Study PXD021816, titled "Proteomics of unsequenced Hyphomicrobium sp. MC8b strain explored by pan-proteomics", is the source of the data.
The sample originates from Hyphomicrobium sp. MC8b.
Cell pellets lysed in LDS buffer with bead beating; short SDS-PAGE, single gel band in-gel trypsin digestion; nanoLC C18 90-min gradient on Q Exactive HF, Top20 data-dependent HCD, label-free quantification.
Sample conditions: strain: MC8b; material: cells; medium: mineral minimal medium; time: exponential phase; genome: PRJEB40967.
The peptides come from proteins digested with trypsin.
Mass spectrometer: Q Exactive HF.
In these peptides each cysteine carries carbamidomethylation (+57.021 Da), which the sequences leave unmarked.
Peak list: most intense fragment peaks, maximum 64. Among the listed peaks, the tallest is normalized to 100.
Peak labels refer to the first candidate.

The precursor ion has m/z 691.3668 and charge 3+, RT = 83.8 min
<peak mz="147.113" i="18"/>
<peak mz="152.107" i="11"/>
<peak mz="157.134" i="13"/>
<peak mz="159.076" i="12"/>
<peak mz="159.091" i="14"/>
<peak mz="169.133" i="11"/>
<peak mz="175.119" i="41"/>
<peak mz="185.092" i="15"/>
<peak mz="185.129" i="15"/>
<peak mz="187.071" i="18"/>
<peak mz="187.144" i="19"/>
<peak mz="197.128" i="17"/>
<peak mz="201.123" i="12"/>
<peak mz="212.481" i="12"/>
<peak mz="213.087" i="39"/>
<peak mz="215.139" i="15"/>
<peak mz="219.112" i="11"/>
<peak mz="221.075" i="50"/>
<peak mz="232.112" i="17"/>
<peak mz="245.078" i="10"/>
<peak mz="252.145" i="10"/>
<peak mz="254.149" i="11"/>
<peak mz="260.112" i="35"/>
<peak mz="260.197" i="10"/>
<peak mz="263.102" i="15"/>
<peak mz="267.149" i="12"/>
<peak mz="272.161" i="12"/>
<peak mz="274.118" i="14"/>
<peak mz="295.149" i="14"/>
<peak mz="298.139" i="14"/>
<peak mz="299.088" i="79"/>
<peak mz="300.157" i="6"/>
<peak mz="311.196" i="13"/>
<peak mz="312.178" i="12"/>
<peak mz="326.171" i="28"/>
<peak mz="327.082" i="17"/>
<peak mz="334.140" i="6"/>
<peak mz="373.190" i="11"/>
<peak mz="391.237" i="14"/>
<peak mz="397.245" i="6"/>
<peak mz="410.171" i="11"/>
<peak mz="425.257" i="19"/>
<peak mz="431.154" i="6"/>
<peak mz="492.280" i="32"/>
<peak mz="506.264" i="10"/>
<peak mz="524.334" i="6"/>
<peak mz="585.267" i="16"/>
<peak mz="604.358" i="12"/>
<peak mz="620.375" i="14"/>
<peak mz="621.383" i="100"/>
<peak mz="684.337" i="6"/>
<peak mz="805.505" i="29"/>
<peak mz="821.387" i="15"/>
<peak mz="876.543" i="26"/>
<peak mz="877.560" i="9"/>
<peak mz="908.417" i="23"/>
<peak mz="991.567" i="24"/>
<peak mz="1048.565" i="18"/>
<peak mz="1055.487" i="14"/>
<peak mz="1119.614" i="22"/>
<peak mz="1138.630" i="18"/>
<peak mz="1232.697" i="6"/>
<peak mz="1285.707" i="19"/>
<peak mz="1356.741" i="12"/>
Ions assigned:
- 175.119: y1
- 312.178: y2
- 524.334: y4
- 621.383: y5
- 311.196: y5²⁺
- 805.505: y7
- 876.543: y8
- 991.567: y9
- 1138.630: y10
- 1285.707: y11
- 1356.741: y12
- 215.139: b2
- 272.161: b3
- 295.149: y2-NH3
- 604.358: y5-NH3
- 197.128: b2-H2O
- 254.149: b3-H2O
- 187.144: a2
- 300.157: int. DAI
- 334.140: int. FDA
- 410.171: int. FFD
What it could be:
- LTGEDSLAFFDAIAPVIHR [0.99]
PTMs: none | Monoisotopic mass: 2071.0738 Da | Share of listed intensity explained: 36% | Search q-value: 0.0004 | Precursor neutral mass: 2071.079 Da